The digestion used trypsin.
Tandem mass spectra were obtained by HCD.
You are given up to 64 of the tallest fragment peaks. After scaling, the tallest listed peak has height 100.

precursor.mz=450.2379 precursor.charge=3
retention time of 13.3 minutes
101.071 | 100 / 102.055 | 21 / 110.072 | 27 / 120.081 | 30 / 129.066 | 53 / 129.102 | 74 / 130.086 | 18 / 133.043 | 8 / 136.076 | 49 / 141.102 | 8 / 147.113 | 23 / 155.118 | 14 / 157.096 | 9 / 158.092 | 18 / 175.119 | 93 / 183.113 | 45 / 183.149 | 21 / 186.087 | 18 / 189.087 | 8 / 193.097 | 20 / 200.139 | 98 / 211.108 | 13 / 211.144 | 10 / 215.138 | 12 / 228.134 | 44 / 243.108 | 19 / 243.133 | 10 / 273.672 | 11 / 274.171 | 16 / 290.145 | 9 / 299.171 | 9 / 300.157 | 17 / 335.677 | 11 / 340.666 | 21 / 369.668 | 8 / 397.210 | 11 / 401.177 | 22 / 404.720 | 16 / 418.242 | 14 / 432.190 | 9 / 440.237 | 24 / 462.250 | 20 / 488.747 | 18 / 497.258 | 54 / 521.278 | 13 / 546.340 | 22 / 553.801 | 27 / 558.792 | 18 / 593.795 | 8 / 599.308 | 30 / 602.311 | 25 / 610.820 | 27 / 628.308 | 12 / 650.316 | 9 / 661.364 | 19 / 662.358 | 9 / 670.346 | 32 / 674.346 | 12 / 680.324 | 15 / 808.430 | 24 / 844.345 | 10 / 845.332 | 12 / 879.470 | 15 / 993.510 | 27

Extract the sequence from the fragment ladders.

The neutral mass is 1347.692 Da for the 3+ precursor at m/z 450.2379.

y series, C-terminal end first, starting from the mass of water plus a proton (19.018):
y1 175.119: +156.101 = R
y2 290.145: +115.026 = D
y3 418.242: +128.097 = K
y4 546.340: +128.098 = K
y5 661.364: +115.024 = D
y6 808.430: +147.066 = F
y7 879.470: +71.040 = A
y8 993.510: +114.040 = N
From the last y ion up to MH+: 355.19 = an unread stretch

b ions in order from the N-terminus, measured from a proton (1.007):
b ion 129.066: +128.059 = a gap that may be Q, or A + G (this step gives no order)
b ion 243.108: +114.042 = N

b 243.108 plus y 993.510 differs from the neutral mass plus two protons by 113.09 = L/I

Combined: [128.059 Da]NLNAFDKKDR. These steps give only the mass of each gap. Each L may be isoleucine.

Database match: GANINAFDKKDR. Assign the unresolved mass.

128.059 = GA (calculated 128.059)
The peptide's calculated mass is 1347.690 Da.

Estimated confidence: 0.99
Ion assignments: 101.071 is a2; 120.081 is immonium F; 129.066 is b2; 158.092 is y1-NH3; 175.119 is y1; 186.087 is int. AN; 200.139 is int. NI-CO; 228.134 is int. NI; 243.108 is b3; 273.672 is y4²⁺; 290.145 is y2; 299.171 is int. ANI; 404.720 is y6²⁺; 418.242 is y3; 440.237 is y7²⁺; 488.747 is y8-NH3²⁺; 497.258 is y8²⁺; 521.278 is b10-H2O²⁺; 546.340 is y4; 553.801 is y9²⁺; 602.311 is y10-NH3²⁺; 610.820 is y10²⁺; 661.364 is y5; 808.430 is y6; 879.470 is y7; 993.510 is y8